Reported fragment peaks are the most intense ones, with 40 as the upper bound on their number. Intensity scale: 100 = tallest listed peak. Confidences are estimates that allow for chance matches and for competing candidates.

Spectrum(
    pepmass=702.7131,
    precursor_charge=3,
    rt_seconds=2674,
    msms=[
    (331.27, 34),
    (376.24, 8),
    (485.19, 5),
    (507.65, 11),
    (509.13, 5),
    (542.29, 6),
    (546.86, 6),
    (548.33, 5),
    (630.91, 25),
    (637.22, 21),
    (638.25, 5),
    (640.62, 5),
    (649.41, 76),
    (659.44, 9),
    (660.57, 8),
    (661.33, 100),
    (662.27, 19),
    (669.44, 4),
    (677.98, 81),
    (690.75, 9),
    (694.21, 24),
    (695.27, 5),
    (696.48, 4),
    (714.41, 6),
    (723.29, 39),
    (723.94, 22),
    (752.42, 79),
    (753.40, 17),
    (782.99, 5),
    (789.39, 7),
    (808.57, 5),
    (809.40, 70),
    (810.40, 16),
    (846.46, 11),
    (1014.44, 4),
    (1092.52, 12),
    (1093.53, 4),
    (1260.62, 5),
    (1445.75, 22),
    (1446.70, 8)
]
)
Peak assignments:
376.24	y1
548.33	y3
661.33	y4
331.27	y4 2+
789.39	y5
846.46	y6
1014.44	y8
507.65	y8 2+
649.41	y11 2+
677.98	y12 2+
782.99	y14 2+
485.19	b3
542.29	b4
752.42	b6
809.40	b7
1092.52	b10
546.86	b10 2+
1260.62	b12
630.91	b12 2+
659.44	b13 2+
1445.75	b14
723.29	b14 2+
808.57	b16 2+
714.41	b14-H2O 2+
662.27	y4 13C
753.40	b6 13C
810.40	b7 13C
1093.53	b10 13C
1446.70	b14 13C
Best match: [+229.1629]-GPTGPIGP[+15.9949]P[+15.9949]GPAGQP[+15.9949]GDK[+229.1629], probability 75%; else none of these, probability 25%
Precursor neutral mass: 2105.117 Da

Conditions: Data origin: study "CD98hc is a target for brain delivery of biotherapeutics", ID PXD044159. Derived from Homo sapiens. The digesting enzyme was trypsin. Instrument: Orbitrap Fusion, CID. Fragment masses are of low resolution, good to about 0.5 m/z.